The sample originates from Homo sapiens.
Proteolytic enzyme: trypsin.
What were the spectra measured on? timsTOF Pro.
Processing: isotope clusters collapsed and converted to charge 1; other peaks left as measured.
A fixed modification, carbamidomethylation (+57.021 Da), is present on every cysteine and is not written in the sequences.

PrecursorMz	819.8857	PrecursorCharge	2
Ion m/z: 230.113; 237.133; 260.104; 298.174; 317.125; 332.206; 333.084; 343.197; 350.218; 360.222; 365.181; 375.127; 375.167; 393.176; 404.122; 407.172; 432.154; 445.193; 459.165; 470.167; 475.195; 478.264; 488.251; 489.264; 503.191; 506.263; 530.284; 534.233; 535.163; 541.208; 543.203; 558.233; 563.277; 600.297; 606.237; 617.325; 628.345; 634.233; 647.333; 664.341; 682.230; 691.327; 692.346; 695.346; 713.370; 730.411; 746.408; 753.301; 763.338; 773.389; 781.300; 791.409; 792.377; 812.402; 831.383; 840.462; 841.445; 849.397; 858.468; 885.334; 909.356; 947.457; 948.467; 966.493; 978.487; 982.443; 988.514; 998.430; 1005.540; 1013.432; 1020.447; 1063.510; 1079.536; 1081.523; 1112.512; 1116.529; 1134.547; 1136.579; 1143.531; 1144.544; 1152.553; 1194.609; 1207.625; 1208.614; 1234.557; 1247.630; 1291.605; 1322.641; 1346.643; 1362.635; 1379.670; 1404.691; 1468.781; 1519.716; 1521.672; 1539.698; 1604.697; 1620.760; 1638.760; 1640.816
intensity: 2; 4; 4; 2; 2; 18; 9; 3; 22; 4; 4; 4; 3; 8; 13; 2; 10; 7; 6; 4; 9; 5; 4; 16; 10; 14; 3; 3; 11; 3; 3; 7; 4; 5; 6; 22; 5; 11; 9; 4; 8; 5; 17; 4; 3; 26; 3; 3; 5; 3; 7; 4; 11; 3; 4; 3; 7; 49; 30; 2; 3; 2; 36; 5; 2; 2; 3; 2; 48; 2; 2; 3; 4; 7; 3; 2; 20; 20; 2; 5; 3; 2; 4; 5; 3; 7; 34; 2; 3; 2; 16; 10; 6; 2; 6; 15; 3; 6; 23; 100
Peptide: VCGDAMFQLQENVK, 0.99
PTMs: only the fixed ones
Elemental formula: C69H111N19O23S2
Theoretical neutral mass: 1637.7542 Da
Cleavages seen: 11 of 13
Measured neutral mass: 1637.757 Da
Annotation: 260.10 is b2, 317.13 is b3, 333.08 is int(CGD), 343.20 is y3-17, 360.22 is y3, 404.12 is int(CGDA), 407.17 is int(MFQ), 432.15 is b4, 475.20 is a5, 489.26 is y4, 503.19 is b5, 600.30 is y5-17, 606.24 is a6, 617.33 is y5, 634.23 is b6, 713.37 is y6-17, 730.41 is y6, 753.30 is a7, 781.30 is b7, 840.46 is y7-18, 841.45 is y7-17, 858.47 is y7, 909.36 is b8, 988.51 is y8-17, 1005.54 is y8, 1136.58 is y9, 1207.63 is y10, 1322.64 is y11, 1362.64 is y12-17, 1379.67 is y12, 1521.67 is y13-18, 1539.70 is y13, 1638.76 is precursor